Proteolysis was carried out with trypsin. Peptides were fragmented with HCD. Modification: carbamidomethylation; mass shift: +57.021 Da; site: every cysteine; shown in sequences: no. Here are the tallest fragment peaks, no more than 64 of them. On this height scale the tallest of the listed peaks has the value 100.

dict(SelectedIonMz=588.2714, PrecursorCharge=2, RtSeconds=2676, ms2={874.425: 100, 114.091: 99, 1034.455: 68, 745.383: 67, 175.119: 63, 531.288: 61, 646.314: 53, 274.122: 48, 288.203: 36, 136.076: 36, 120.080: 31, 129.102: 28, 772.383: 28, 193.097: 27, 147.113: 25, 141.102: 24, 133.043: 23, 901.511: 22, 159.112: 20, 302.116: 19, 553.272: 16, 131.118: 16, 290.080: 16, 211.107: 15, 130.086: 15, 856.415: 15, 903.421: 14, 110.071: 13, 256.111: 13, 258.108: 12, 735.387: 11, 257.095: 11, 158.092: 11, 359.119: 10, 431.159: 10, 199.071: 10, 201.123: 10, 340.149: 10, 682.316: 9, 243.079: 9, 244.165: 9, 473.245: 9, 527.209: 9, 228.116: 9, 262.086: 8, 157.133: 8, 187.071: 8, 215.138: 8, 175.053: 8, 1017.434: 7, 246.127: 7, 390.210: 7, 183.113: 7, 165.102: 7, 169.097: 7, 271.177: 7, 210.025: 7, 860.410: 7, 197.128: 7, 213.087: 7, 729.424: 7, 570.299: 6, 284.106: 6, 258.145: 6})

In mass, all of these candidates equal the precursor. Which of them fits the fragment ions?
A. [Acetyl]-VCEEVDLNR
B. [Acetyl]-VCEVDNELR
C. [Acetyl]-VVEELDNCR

Answer: B ([Acetyl]-VCEVDNELR). Number of matched b and y ions: 6 for A, 9 for B and 2 for C.

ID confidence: 99%
Peak labels: 175.119 -> y1 +R, 288.203 -> y2 +L, 531.288 -> y4 +NE, 646.314 -> y5 +D, 745.383 -> y6 +V, 874.425 -> y7 +E, 1034.455 -> y8 +C, 302.116 -> b2 +[Acetyl]-VC, 431.159 -> b3 +E, 158.092 -> y1-17, 271.177 -> y2-17, 856.415 -> y7-18, 1017.434 -> y8-17, 284.106 -> b2-18, 114.091 -> a1, 274.122 -> a2, 262.086 -> int(CE-28), 290.080 -> int(CE), 359.119 -> int(DNE), 133.043 -> immonium C(cam)